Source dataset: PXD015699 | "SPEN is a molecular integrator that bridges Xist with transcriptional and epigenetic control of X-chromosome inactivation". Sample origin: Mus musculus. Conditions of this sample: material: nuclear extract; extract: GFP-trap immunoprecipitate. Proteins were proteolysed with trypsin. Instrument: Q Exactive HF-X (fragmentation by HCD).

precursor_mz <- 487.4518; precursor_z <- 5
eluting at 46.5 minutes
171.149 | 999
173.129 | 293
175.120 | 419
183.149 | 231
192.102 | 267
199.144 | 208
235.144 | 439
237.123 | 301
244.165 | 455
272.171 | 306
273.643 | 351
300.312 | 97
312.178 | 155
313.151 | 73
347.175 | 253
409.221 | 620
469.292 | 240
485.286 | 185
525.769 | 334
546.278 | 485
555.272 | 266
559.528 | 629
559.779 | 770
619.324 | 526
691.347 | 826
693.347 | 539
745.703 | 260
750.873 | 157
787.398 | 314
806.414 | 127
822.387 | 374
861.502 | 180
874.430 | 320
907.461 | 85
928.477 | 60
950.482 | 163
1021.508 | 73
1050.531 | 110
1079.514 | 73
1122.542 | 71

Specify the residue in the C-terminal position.
R = arginine.

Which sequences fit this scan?
VVYTDHQRLELEKEFHFSR
Match probability: 99%

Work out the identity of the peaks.
175.12 y1 +R | 409.22 y3 +FS | 546.28 y4 +H | 273.64 y4++ | 693.35 y5 +F | 347.18 y5++ | 822.39 y6 +E | 950.48 y7 +K | 928.48 y14++ | 619.32 y14+++ | 691.35 y16+++ +TD | 745.70 y17+++ +Y | 199.14 b2 +VV | 171.15 a2

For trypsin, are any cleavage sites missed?
The chain stayed uncut after R8 and K13, which makes 2.

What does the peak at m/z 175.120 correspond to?
Ion y1 is the peak at m/z 175.120: the last residue (R), charge 1+.